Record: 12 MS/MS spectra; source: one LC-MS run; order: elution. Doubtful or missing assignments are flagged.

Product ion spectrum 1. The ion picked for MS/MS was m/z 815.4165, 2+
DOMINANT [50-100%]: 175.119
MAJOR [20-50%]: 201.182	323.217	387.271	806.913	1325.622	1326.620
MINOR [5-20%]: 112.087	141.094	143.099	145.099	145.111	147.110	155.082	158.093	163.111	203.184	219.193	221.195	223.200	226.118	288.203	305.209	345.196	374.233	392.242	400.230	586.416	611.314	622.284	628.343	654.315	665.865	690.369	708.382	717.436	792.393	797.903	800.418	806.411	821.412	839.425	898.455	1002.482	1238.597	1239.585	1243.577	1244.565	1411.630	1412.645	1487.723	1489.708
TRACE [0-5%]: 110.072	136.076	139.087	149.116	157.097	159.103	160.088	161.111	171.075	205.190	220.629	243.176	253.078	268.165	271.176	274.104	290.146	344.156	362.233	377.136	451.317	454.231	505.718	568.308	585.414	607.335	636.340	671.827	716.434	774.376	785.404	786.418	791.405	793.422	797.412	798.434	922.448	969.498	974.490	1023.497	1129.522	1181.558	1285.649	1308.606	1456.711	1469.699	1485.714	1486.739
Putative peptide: [+304.2054]-SGGTTMYPGLADR
Chance of being right: 0.50
Alternative assignments: [+304.2054]-SGGTTMYPGIADR [0.50]
Leucine and isoleucine cannot be told apart here.
Matched peaks for the first candidate: 175.119 = y1; 290.146 = y2; 628.343 = y6; 791.405 = y7; 922.448 = y8; 1023.497 = y9; 1181.558 = y11; 1238.597 = y12; 392.242 = b1; 607.335 = b4; 708.382 = b5; 839.425 = b6; 1002.482 = b7; 158.093 = y1-NH3; 344.156 = y3-NH3; 611.314 = y6-NH3; 774.376 = y7-NH3; 690.369 = b5-H2O; 821.412 = b6-H2O; 974.490 = a7; 806.411 = prec-H2O²⁺; 268.165 = internal-PGL; 454.231 = internal-PGLAD; 112.087 = imm R-NH3; 136.076 = imm Y; 806.913 = prec-H2O²⁺+i

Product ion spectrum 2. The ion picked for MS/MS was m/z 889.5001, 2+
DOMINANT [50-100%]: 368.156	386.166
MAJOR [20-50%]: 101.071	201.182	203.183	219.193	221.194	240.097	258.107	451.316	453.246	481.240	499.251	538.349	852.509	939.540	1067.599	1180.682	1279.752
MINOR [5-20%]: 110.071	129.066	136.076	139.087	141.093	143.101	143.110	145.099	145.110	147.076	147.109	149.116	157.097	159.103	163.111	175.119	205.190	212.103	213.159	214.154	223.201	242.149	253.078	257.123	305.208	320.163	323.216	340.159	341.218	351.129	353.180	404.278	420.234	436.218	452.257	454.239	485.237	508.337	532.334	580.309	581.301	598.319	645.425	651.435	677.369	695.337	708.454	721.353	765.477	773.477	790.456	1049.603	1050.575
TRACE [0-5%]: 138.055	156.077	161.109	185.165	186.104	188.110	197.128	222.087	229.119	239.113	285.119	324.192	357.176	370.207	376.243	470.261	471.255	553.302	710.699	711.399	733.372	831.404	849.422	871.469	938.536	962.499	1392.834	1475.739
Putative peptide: EQQIVIQSSGGLSK[+304.2054]
Chance of being right: 0.99
Mods: an iTRAQ 8-plex tag on K14; Formula: C69[13C]7H132N21[15N]O26; Matched intensity: 53%; Order taken from the database: E1-Q2
Matched peaks: 451.316 = y1; 538.349 = y2; 651.435 = y3; 708.454 = y4; 765.477 = y5; 852.509 = y6; 939.540 = y7; 1067.599 = y8; 1180.682 = y9; 1279.752 = y10; 1392.834 = y11; 258.107 = b2; 386.166 = b3; 499.251 = b4; 598.319 = b5; 711.399 = b6; 1050.575 = y8-NH3; 240.097 = b2-H2O; 368.156 = b3-H2O; 481.240 = b4-H2O; 580.309 = b5-H2O; 471.255 = a4; 185.165 = internal-IV-CO; 213.159 = internal-IV; 214.154 = internal-QI-CO; 242.149 = internal-QI; 257.123 = internal-QQ; 341.218 = internal-QIV; 370.207 = internal-QQI; 101.071 = imm Q

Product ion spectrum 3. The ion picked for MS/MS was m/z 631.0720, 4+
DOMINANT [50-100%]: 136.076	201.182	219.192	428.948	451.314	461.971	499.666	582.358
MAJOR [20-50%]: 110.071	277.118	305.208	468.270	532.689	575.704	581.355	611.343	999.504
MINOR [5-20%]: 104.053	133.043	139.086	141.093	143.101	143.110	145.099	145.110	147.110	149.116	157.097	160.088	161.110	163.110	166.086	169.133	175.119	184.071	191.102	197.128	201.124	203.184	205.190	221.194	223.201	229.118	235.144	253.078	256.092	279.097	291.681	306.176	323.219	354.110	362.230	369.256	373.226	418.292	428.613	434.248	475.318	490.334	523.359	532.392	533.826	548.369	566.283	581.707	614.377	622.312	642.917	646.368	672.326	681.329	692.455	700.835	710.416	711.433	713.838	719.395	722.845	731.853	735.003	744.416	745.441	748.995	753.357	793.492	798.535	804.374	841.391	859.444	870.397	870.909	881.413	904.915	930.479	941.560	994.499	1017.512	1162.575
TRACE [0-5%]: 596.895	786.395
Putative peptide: [+304.2054]-GMEMAGIHETTYNSIMK[+304.2054]
Chance of being right: 0.99
Mods: an iTRAQ 8-plex tag on the N-terminus and an iTRAQ 8-plex tag on K17; Formula: C94[13C]14H177N27[15N]2O33S3; Matched intensity: 27%; Order taken from the database: M2-E3, A5-G6, E9-T10, Y12-N13, S14-I15
Matched peaks: 451.314 = y1; 582.358 = y2; 291.681 = y2²⁺; 362.230 = b1; 622.312 = b3; 753.357 = b4; 881.413 = b6; 994.499 = b7; 566.283 = b8²⁺; 681.329 = b10²⁺; 731.853 = b11²⁺; 870.397 = b13²⁺; 672.326 = b10-H2O²⁺; 722.845 = b11-H2O²⁺; 804.374 = b12-H2O²⁺; 904.915 = b14-H2O²⁺; 104.053 = imm M; 110.071 = imm H; 136.076 = imm Y

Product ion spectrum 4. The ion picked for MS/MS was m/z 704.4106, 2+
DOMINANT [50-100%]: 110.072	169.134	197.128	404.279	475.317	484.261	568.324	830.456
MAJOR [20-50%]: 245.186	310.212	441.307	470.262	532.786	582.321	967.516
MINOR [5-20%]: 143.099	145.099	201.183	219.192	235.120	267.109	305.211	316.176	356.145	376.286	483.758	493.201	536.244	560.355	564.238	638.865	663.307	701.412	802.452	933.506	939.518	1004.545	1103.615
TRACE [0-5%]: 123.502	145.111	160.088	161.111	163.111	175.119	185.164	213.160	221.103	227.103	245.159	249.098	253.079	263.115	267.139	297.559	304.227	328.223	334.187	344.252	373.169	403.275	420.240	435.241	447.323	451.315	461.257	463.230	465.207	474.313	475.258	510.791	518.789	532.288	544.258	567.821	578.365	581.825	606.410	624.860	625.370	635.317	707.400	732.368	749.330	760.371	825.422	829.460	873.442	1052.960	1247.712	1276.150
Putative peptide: [+304.2054]-VAPEEHPVLL
Chance of being right: 0.99
Mods: an iTRAQ 8-plex tag on the N-terminus; Formula: C58[13C]7H106N15[15N]O18; Matched intensity: 75%; Order taken from the database: P3-E4
Matched peaks: 245.186 = y2; 344.252 = y3; 441.307 = y4; 578.365 = y5; 707.400 = y6; 933.506 = y8; 1004.545 = y9; 404.279 = b1; 475.317 = b2; 701.412 = b4; 830.456 = b5; 967.516 = b6; 484.261 = b6²⁺; 532.786 = b7²⁺; 582.321 = b8²⁺; 638.865 = b9²⁺; 475.258 = b6-H2O²⁺; 376.286 = a1; 447.323 = a2; 939.518 = a6; 169.134 = internal-PV-CO; 185.164 = internal-VL-CO; 197.128 = internal-PV; 213.160 = internal-VL; 227.103 = internal-PE; 235.120 = internal-HP; 249.098 = internal-EH-H2O; 267.109 = internal-EH; 310.212 = internal-PVL; 334.187 = internal-HPV; 356.145 = internal-PEE; 463.230 = internal-EHPV; 493.201 = internal-PEEH; 110.072 = imm H; 305.211 = tag ion

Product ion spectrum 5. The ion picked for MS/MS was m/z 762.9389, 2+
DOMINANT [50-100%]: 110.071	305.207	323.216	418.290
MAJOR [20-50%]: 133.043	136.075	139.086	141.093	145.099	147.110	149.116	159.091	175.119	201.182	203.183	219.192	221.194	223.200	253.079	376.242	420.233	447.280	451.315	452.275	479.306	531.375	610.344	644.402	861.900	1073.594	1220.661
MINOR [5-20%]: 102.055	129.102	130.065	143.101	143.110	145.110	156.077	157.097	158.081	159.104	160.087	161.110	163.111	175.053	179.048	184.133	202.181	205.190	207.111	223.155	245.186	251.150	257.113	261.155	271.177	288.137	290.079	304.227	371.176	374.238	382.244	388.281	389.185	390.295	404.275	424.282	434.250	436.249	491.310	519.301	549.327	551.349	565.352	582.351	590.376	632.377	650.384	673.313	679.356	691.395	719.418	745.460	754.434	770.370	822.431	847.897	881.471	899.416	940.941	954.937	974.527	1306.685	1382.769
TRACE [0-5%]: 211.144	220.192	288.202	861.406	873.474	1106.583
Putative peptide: [+304.2054]-FVTNDAATIIR
Chance of being right: 0.75
Matched peaks: 175.119 = y1; 288.202 = y2; 644.402 = y6; 873.474 = y8; 974.527 = y9; 1073.594 = y10; 452.275 = b1; 551.349 = b2; 881.471 = b5; 271.177 = y2-NH3; 1106.583 = b8-H2O; 1220.661 = b9-NH3; 424.282 = a1; 754.434 = prec-NH3²⁺

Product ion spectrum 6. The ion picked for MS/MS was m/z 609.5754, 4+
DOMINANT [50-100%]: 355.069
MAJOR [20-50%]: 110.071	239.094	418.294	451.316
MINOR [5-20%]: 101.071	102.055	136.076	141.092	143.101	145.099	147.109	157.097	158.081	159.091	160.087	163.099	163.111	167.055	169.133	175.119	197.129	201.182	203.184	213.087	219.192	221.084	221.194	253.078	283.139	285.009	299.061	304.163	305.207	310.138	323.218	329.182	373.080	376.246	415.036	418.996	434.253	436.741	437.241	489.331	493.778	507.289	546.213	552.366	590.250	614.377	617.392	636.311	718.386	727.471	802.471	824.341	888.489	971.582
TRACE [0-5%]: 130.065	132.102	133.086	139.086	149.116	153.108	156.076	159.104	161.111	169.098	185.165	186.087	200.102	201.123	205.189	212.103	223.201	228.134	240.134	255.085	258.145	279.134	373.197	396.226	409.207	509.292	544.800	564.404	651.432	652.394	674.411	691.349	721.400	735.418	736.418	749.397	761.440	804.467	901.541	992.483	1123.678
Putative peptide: [+304.2054]-ESDINELEIALDHSNK[+304.2054]
Chance of being right: 0.70
Matched peaks: 451.316 = y1; 652.394 = y3; 544.800 = y7²⁺; 434.253 = b1; 636.311 = b3; 749.397 = b4; 992.483 = b6; 721.400 = a4; 102.055 = imm E; 110.071 = imm H

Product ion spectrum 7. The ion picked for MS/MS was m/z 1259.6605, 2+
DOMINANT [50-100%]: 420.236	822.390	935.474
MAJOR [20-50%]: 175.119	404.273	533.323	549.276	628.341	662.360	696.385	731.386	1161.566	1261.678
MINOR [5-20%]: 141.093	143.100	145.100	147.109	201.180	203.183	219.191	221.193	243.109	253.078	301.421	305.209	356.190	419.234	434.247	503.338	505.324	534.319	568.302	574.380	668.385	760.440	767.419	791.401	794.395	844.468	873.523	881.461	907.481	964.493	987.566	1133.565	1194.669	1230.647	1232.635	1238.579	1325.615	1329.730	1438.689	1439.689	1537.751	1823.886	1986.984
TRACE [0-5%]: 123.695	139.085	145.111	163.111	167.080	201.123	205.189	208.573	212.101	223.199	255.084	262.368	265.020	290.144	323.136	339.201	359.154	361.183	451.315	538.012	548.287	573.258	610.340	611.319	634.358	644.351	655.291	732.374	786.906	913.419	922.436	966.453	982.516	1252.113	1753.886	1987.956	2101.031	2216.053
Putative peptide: [+304.2054]-DLFANIVLSGGTTMYPGIADR as its M+3 isotope
Chance of being right: 0.70
Alternative assignments: [+304.2054]-DLFAN[+0.9840]IVLSGGTTMYPGIADR as its M+2 isotope [0.30]
The 1 Da shift has two readings: isotope or deamidation.
Matched peaks for the first candidate: 175.119 = y1; 290.144 = y2; 361.183 = y3; 628.341 = y6; 791.401 = y7; 922.436 = y8; 1238.579 = y12; 1325.615 = y13; 1438.689 = y14; 1537.751 = y15; 420.236 = b1; 533.323 = b2; 610.340 = y6-H2O; 611.319 = y6-NH3; 505.324 = a2; 339.201 = internal-PGIA; 305.209 = tag ion; 1439.689 = y14+i

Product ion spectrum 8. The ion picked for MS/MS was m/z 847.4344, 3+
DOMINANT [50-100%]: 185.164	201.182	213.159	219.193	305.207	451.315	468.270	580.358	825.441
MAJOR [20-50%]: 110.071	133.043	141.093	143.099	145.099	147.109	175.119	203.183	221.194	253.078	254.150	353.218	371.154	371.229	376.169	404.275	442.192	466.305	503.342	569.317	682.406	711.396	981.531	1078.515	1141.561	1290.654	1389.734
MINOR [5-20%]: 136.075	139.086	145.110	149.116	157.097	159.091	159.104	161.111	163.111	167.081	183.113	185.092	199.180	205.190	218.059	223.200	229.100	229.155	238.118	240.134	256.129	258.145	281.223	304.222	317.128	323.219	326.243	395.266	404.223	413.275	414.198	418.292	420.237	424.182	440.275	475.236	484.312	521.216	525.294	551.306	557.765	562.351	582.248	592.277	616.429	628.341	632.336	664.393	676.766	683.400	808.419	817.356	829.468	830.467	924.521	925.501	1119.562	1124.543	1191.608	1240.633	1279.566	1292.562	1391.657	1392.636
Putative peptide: VIISAPSADAPMFVC[+57.0215]GVNMEK[+304.2054]
Chance of being right: 0.99
Mods: carbamidomethylation on C15 and an iTRAQ 8-plex tag on K21; Formula: C104[13C]7H182N27[15N]O33S3; Matched intensity: 34%; Order taken from the database: V1-I2, P6-A10, P11-F13, G16-V17
Matched peaks: 451.315 = y1; 580.358 = y2; 711.396 = y3; 825.441 = y4; 981.531 = y6; 1141.561 = y7; 1240.633 = y8; 213.159 = b2; 326.243 = b3; 413.275 = b4; 484.312 = b5; 925.501 = b10; 562.351 = y2-H2O; 808.419 = y4-NH3; 404.223 = y4-H2O²⁺; 1124.543 = y7-NH3; 395.266 = b4-H2O; 466.305 = b5-H2O; 185.164 = a2; 238.118 = internal-SAP-H2O; 256.129 = internal-SAP; 317.128 = internal-VC[+57.0215]G; 371.154 = internal-PSAD; 376.169 = internal-PMF; 442.192 = internal-PSADA; 475.236 = internal-PMFV; 133.043 = imm C(cam)

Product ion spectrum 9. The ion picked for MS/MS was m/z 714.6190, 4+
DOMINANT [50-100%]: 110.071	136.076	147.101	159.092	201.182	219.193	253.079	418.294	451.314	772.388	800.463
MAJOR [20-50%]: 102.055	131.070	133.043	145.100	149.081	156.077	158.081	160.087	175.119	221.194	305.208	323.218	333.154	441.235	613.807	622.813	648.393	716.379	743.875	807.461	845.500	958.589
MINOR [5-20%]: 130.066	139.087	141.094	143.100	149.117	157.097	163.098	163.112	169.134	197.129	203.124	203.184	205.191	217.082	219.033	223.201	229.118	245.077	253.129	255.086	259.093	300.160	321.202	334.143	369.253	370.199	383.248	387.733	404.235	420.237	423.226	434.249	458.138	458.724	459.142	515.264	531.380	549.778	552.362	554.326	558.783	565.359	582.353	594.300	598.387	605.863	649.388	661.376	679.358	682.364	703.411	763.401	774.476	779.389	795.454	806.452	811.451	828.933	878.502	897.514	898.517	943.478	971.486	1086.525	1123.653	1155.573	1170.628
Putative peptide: [+304.2054]-SANSDHLSQIEGLLDEEDFK[+304.2054]
Chance of being right: 0.99
Mods: an iTRAQ 8-plex tag on the N-terminus and an iTRAQ 8-plex tag on K20; Formula: C109[13C]14H195N31[15N]2O44; Matched intensity: 20%; Order taken from the database: S1-D5, E16-D18
Matched peaks: 451.314 = y1; 598.387 = y2; 971.486 = y5; 1086.525 = y6; 779.389 = b5; 458.724 = b6²⁺; 515.264 = b7²⁺; 558.783 = b8²⁺; 622.813 = b9²⁺; 679.358 = b10²⁺; 743.875 = b11²⁺; 772.388 = b12²⁺; 828.933 = b13²⁺; 549.778 = b8-H2O²⁺; 613.807 = b9-H2O²⁺; 102.055 = imm E; 110.071 = imm H

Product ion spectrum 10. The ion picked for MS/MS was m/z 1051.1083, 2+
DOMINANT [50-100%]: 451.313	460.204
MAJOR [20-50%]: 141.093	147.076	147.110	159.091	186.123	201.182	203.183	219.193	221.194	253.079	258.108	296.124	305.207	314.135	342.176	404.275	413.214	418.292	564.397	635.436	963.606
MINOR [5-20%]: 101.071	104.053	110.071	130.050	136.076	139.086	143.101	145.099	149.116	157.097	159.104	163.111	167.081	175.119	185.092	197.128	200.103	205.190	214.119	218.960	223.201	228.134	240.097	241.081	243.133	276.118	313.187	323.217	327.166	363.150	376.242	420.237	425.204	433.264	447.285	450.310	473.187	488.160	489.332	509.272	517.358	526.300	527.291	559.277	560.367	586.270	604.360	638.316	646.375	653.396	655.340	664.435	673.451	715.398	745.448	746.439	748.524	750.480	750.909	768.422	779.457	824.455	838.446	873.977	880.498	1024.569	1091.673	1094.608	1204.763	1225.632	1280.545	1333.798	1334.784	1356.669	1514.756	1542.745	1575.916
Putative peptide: NVQALEIELQSQLALK[+304.2054]
Chance of being right: 0.99
Mods: an iTRAQ 8-plex tag on K16; Formula: C86[13C]7H161N24[15N]O29; Matched intensity: 27%; Organism: Homo sapiens; Order taken from the database: N1-V2
Matched peaks: 451.313 = y1; 564.397 = y2; 635.436 = y3; 748.524 = y4; 963.606 = y6; 1091.673 = y7; 1204.763 = y8; 1333.798 = y9; 1575.916 = y11; 214.119 = b2; 342.176 = b3; 413.214 = b4; 526.300 = b5; 655.340 = b6; 768.422 = b7; 1225.632 = b11; 779.457 = y11-H2O²⁺; 509.272 = b5-NH3; 638.316 = b6-NH3; 186.123 = a2; 313.187 = internal-QAL; 101.071 = imm Q

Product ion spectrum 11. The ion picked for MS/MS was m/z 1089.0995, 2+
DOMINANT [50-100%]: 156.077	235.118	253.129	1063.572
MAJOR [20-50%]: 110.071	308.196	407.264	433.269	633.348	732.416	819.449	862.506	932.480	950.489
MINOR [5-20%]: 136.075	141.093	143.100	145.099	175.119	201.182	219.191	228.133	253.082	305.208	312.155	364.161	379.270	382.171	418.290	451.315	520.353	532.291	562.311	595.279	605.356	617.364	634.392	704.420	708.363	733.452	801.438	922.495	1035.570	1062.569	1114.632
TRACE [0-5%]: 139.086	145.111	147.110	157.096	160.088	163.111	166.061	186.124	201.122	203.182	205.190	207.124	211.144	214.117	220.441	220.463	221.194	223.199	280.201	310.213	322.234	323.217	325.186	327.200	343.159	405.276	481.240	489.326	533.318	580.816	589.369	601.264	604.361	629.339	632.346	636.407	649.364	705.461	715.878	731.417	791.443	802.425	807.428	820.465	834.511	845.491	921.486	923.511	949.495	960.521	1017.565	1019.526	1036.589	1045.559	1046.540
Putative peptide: [+304.2054]-QEAVSMIPPLVLNVEPH
Chance of being right: 0.99
Mods: an iTRAQ 8-plex tag on the N-terminus; Formula: C91[13C]7H161N24[15N]O28S; Matched intensity: 71%; Organism: Penaeus vannamei; Order taken from the database: P9-L10
Matched peaks: 156.077 = y1; 253.129 = y2; 382.171 = y3; 481.240 = y4; 595.279 = y5; 708.363 = y6; 807.428 = y7; 1017.565 = y9; 1114.632 = y10; 433.269 = b1; 562.311 = b2; 633.348 = b3; 732.416 = b4; 819.449 = b5; 950.489 = b6; 1063.572 = b7; 235.118 = y2-H2O; 364.161 = y3-H2O; 801.438 = b5-H2O; 802.425 = b5-NH3; 932.480 = b6-H2O; 1045.559 = b7-H2O; 1046.540 = b7-NH3; 405.276 = a1; 605.356 = a3; 704.420 = a4; 922.495 = a6; 1035.570 = a7; 186.124 = internal-NV-CO; 211.144 = internal-IP; 214.117 = internal-NV; 228.133 = internal-LN; 308.196 = internal-IPP; 310.213 = internal-PLV; 327.200 = internal-VLN; 343.159 = internal-NVE; 407.264 = internal-PPLV; 634.392 = internal-PPLVLN; 636.407 = internal-PLVLNV; 110.071 = imm H

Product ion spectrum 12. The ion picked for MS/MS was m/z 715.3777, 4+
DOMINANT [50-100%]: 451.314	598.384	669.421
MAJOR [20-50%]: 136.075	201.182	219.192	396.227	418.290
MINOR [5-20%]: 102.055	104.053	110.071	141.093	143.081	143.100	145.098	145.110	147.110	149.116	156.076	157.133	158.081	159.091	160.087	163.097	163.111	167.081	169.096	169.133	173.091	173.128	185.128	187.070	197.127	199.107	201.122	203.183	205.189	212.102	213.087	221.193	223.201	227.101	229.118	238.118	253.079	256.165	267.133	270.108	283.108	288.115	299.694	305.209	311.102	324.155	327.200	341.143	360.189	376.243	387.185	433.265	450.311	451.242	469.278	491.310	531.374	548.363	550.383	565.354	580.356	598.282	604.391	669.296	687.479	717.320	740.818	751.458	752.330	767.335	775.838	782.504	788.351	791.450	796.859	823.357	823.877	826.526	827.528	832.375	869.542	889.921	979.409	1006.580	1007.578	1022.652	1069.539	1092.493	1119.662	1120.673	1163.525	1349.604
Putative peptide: IDNDHPGTELAGETAAALAAASIAFK[+304.2054]
Chance of being right: 0.90
Mods: an iTRAQ 8-plex tag on K26; Formula: C118[13C]7H200N33[15N]O42; Matched intensity: 38%; Organism: Penaeus vannamei; Order taken from the database: I1-D2, N3-E9, G12-E13, T14-A16, L18-A21
Matched peaks: 451.314 = y1; 598.384 = y2; 299.694 = y2²⁺; 669.421 = y3; 782.504 = y4; 869.542 = y5; 229.118 = b2; 979.409 = b9; 1092.493 = b10; 1163.525 = b11; 1349.604 = b13; 796.859 = b16²⁺; 832.375 = b17²⁺; 717.320 = b14-NH3²⁺; 752.330 = b15-H2O²⁺; 788.351 = b16-NH3²⁺; 823.877 = b17-NH3²⁺; 201.122 = a2; 256.165 = internal-AAL; 270.108 = internal-GTE-H2O; 288.115 = internal-GTE; 327.200 = internal-AAAL; 102.055 = imm E; 110.071 = imm H; 305.209 = tag ion

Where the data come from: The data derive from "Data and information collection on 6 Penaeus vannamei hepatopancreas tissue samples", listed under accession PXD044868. Origin (species): Penaeus vannamei. Conditions of this sample: material: hepatopancreas; treatment: white spot syndrome virus infection; time: 12 h post infection. Proteolysis was carried out with trypsin. MS used: Q Exactive HF.